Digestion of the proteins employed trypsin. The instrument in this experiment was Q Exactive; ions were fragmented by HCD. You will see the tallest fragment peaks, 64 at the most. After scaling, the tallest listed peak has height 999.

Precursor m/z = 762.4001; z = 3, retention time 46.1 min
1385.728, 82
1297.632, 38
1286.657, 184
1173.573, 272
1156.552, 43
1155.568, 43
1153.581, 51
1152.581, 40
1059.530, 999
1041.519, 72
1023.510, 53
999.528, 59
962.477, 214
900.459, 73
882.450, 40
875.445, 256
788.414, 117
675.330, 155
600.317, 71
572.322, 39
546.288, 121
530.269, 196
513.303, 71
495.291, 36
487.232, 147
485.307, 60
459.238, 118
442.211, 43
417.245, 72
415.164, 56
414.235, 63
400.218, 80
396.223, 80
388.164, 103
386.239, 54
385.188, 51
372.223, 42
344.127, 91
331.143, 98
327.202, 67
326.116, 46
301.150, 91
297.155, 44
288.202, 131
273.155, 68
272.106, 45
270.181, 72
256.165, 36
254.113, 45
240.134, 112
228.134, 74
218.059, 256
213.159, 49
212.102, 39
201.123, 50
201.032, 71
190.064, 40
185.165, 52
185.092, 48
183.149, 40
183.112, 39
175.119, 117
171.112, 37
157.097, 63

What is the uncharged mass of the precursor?
2284.178 Da, i.e. (m/z − 1.00728) × 3.

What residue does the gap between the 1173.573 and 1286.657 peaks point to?
Subtraction gives 113.084, which matches the residue mass of leucine or isoleucine (L/I) (113.084).

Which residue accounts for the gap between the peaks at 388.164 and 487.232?
The two peaks differ by 99.068; this matches valine (V), residue mass 99.068.

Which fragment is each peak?
175.119 (y1) | 288.202 (y2) | 417.245 (y3) | 546.288 (y4) | 675.330 (y5) | 788.414 (y6) | 875.445 (y7) | 962.477 (y8) | 1059.530 (y9) | 530.269 (y9²⁺) | 1173.573 (y10) | 1286.657 (y11) | 1385.728 (y12) | 218.059 (b2) | 331.143 (b3) | 388.164 (b4) | 487.232 (b5) | 600.317 (b6) | 900.459 (b10) | 999.528 (b11) | 400.218 (y3-NH3) | 1041.519 (y9-H2O) | 1155.568 (y10-H2O) | 1156.552 (y10-NH3) | 882.450 (b10-H2O) | 190.064 (a2) | 459.238 (a5) | 572.322 (a6) | 157.097 (internal GV) | 171.112 (internal LG) | 183.112 (internal SL-H2O) | 185.092 (internal PS) | 185.165 (internal VI-CO) | 201.123 (internal SL) | 212.102 (internal NP) | 213.159 (internal VI) | 228.134 (internal LN) | 256.165 (internal GVV) | 270.181 (internal LGV) | 301.150 (internal GSGV) | 327.202 (internal VLN)

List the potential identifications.
GC[+57.0215]LGVIGSGVVLNPSSLEEELR, probability 99%

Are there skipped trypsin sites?
None present.

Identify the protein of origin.
Adenylosuccinate synthetase (purA, B5Y8A7, Coprothermobacter proteolyticus), residues 64 to 85.